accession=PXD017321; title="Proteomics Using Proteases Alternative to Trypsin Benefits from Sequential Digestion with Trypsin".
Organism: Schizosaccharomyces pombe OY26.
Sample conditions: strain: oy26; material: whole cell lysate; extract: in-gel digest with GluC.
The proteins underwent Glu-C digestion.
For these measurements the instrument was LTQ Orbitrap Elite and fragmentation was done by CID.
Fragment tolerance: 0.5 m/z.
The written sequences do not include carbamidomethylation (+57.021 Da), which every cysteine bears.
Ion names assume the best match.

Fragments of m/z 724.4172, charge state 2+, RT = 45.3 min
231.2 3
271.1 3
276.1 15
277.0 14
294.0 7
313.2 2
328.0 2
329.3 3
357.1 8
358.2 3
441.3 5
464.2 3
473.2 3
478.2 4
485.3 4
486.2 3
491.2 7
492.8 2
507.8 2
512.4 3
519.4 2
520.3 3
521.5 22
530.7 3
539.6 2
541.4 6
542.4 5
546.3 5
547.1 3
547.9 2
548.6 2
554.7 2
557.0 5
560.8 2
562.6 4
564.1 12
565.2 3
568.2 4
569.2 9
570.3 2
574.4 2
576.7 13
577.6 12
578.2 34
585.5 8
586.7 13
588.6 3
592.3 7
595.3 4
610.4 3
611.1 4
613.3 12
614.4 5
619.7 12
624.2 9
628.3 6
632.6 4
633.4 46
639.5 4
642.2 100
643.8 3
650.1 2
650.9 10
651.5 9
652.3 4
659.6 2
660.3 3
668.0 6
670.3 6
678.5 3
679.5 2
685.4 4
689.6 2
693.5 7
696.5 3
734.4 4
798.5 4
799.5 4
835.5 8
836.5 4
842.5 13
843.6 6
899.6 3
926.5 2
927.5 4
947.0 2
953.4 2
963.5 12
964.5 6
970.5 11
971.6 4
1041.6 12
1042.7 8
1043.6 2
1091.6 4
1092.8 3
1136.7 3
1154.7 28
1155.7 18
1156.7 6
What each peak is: 478.2 -> y4, 734.4 -> y7 +KGA, 835.5 -> y8 +T, 963.5 -> y9 +K, 1091.6 -> y10 +K, 357.1 -> b4, 485.3 -> b5 +K, 613.3 -> b6 +K, 842.5 -> b8 +TK, 899.6 -> b9 +G, 970.5 -> b10 +A, 1041.6 -> b11 +A, 521.5 -> b11++, 1154.7 -> b12 +I, 578.2 -> b12++, 642.2 -> b13++ +Q, 276.1 -> y2-H2O, 595.3 -> b6-H2O, 696.5 -> b7-H2O, 1136.7 -> b12-H2O, 585.5 -> a6, 614.4 -> b6 iso1, 836.5 -> y8 iso1, 843.6 -> b8 iso1, 964.5 -> y9 iso1, 971.6 -> b10 iso1, 1042.7 -> b11 iso1, 1155.7 -> b12 iso1
Putative peptide: LGGEKKTKGAAIQF, 0.99
Modified residues: none | Calculated mass: 1446.8195 Da | Backbone bonds with an ion: 10 of 13 | Order not shown by the fragments: L1-E4